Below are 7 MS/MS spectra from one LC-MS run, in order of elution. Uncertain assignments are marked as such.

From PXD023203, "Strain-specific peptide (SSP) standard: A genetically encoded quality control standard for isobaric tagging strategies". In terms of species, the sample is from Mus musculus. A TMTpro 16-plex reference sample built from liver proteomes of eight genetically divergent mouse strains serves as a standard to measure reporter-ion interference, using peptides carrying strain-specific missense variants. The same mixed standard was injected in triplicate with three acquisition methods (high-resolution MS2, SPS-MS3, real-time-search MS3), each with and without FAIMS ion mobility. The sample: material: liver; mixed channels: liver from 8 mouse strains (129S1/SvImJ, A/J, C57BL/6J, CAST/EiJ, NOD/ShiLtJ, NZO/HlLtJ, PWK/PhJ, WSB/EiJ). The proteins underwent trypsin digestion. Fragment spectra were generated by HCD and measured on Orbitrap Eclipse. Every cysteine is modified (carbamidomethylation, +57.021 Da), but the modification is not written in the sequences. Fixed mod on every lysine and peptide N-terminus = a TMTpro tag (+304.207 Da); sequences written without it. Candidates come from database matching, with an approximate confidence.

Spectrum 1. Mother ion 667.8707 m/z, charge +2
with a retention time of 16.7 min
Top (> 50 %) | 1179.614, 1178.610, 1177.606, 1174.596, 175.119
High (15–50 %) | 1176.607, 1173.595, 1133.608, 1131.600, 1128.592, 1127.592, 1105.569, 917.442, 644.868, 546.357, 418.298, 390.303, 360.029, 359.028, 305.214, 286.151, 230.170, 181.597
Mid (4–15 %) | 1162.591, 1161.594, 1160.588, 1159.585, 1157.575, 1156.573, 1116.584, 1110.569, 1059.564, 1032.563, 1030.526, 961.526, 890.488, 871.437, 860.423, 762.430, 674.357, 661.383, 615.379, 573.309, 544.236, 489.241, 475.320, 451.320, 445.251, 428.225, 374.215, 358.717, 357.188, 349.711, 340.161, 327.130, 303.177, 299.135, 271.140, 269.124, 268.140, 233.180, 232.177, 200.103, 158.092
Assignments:
  158.092 y1-NH3
  175.119 y1
  271.140 internal QAA
  286.151 y2-NH3
  303.177 y2
  305.214 whole tag
  357.188 y3-NH3
  374.215 y3
  390.303 a1
  418.298 b1
  428.225 y4-NH3
  445.251 y4
  475.320 b2
  546.357 b3
  573.309 y5
  661.383 b4
  674.357 y6
  762.430 b5
  860.423 y8
  890.488 b6
  917.442 y9
  961.526 b7
  1032.563 b8
Candidates:
* IGAS[+27.9949]TQAAQR - 0.85
Calculated mass: 1333.7275 Da | Precursor mass error: -0.5 ppm | Source protein: Carboxylesterase 1D (Ces1d, Q8VCT4) | Organism: Mus musculus

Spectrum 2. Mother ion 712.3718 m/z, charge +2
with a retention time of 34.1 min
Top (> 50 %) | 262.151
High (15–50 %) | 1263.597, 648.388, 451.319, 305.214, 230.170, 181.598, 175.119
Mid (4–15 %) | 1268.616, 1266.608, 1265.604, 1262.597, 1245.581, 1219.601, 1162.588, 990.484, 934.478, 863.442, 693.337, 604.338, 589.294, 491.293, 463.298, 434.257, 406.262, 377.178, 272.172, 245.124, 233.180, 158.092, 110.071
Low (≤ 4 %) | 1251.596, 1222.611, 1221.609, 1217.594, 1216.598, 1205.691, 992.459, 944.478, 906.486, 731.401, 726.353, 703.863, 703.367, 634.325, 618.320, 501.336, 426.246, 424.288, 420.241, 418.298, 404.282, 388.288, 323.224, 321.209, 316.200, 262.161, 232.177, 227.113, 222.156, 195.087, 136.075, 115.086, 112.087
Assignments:
  112.087 Imm-R-NH3
  158.092 y1-NH3
  175.119 y1
  245.124 y2-NH3
  262.151 y2
  305.214 whole tag
  377.178 y3
  406.262 a1
  434.257 b1
  618.320 y6
  693.337 b4
  703.367 parent-H2O^2
  703.863 parent-NH3^2
  731.401 y7
  863.442 b6
  906.486 a7
  934.478 b7
  990.484 y10
  1162.588 b9
Candidates:
* EGS[+27.9949]SIGAIDSR - 0.45
* EGSS[+27.9949]IGAIDSR - 0.40
Source protein: Citrate synthase, mitochondrial (Cs, Q9CZU6) | Organism: Mus musculus

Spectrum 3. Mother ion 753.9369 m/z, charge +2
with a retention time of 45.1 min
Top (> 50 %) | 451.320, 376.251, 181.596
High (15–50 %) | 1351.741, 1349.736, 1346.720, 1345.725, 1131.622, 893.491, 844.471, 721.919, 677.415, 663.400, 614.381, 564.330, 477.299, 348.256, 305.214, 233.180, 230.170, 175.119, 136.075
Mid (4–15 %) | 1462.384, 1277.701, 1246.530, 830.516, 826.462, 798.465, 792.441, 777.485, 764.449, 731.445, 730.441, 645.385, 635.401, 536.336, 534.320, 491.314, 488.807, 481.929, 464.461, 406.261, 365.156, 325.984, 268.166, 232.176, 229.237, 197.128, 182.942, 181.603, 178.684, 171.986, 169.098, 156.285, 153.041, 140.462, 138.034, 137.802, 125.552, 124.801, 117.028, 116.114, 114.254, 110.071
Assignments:
  136.075 Imm-Y
  305.214 whole tag
  348.256 a1
  376.251 b1
  451.320 y1
  477.299 b2
  536.336 a3
  564.330 b3
  614.381 y2
  635.401 a4
  645.385 b4-H2O
  663.400 b4
  764.449 a5
  792.441 b5
  826.462 y4-H2O
  844.471 y4
  893.491 b6
  1131.622 y7
Candidates:
* ATSVT[+27.9949]TYK - 0.50
* ATSVTT[+27.9949]YK - 0.40
Source protein: Microsomal triglyceride transfer protein large subunit (Mttp, O08601) | Organism: Mus musculus

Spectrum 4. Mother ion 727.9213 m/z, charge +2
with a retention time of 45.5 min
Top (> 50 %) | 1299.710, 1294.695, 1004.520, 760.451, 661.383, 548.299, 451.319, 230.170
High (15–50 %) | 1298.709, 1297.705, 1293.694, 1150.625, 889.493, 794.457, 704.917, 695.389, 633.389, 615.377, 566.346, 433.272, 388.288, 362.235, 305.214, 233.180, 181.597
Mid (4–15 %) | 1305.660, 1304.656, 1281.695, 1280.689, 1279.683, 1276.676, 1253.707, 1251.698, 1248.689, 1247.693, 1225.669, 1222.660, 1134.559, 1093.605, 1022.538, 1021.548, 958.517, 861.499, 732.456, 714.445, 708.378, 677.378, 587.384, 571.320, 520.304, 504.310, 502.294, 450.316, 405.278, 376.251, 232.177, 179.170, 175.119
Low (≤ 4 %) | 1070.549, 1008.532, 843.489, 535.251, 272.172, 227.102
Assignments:
  305.214 whole tag
  362.235 b1
  405.278 a2
  433.272 b2
  451.319 y1
  520.304 a3
  548.299 b3
  566.346 y2
  633.389 a4
  661.383 b4
  677.378 y3-H2O
  695.389 y3
  732.456 a5
  760.451 b5
  794.457 y4
  861.499 a6
  889.493 b6
  1004.520 b7
  1093.605 y7
Candidates:
* GAS[+27.9949]IVEDK - 0.85
Calculated mass: 1453.8274 Da | Precursor mass error: +0.5 ppm | Source protein: Glutamate dehydrogenase 1, mitochondrial (Glud1, P26443) | Organism: Mus musculus

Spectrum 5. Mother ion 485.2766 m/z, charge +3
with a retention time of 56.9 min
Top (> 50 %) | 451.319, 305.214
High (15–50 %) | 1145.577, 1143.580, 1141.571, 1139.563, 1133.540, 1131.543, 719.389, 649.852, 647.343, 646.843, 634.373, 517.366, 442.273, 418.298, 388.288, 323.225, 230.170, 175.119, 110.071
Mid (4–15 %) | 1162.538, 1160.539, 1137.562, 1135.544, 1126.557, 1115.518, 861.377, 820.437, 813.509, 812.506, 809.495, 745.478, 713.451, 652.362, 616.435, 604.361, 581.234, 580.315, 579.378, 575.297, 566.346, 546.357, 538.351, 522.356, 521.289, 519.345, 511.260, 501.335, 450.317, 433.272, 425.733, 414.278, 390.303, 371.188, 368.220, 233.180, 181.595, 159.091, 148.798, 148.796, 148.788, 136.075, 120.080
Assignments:
  136.075 Imm-Y
  305.214 whole tag
  390.303 a1
  418.298 b1
  425.733 y4^2
  451.319 y1
  604.361 b3
  713.451 y3
Candidates:
* IGEDYVK + a sodium ion in place of a proton (+21.982 Da) (site open) - 0.90
Source protein: Glycogen phosphorylase, liver form (Pygl, Q9ET01) | Organism: Mus musculus

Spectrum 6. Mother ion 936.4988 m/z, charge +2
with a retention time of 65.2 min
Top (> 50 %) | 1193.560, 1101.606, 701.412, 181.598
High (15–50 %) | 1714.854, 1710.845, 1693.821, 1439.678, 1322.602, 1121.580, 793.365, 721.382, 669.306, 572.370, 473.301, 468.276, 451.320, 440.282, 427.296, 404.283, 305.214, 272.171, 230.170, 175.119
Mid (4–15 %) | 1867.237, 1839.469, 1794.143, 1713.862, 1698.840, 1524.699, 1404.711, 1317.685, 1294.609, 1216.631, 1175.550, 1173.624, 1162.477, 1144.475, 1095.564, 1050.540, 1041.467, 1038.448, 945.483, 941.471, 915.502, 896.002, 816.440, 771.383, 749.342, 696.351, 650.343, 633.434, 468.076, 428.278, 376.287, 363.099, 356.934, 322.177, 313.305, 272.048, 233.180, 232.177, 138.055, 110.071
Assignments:
  305.214 whole tag
  440.282 a1
  451.320 y1
  468.276 b1
  650.343 y9-H2O^2
  771.383 b4
  816.440 y4
  915.502 y5
  1101.606 y7
  1175.550 b8-H2O
  1193.560 b8
  1216.631 y8
  1294.609 a9
  1317.685 y9
  1322.602 b9
  1404.711 y10
Candidates:
* YSTDVSVDEVK with a sodium ion in place of a proton (+21.982 Da) (unlocalised) - 0.90
Source protein: Glutamate dehydrogenase 1, mitochondrial (Glud1, P26443) | Organism: Mus musculus

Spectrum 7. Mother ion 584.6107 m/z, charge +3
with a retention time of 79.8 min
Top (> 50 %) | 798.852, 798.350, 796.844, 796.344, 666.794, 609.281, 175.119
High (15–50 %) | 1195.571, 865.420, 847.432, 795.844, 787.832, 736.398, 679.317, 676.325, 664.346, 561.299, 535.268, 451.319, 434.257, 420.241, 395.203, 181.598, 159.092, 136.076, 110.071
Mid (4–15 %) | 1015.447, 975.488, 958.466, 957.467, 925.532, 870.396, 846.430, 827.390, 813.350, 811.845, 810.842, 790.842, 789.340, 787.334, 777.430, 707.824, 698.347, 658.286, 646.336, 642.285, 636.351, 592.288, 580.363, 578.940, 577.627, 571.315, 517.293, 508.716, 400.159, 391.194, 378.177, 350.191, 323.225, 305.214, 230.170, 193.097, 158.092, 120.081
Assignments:
  136.076 Imm-Y
  158.092 y1-NH3
  159.092 Imm-W
  175.119 y1
  305.214 whole tag
  378.177 y3-NH3
  395.203 y3
  420.241 b1
  535.268 b2
  578.940 parent-NH3^3
  592.288 b3
  609.281 y10^2
  658.286 y11-NH3^2
  666.794 y11^2
  679.317 b4
  736.398 y6
  870.396 y7-NH3
Candidates:
* DDGSWEVIEGYR with a sodium ion in place of a proton (+21.982 Da); the site is not settled - 0.90
Source protein: Glutamate dehydrogenase 1, mitochondrial (Glud1, P26443) | Organism: Mus musculus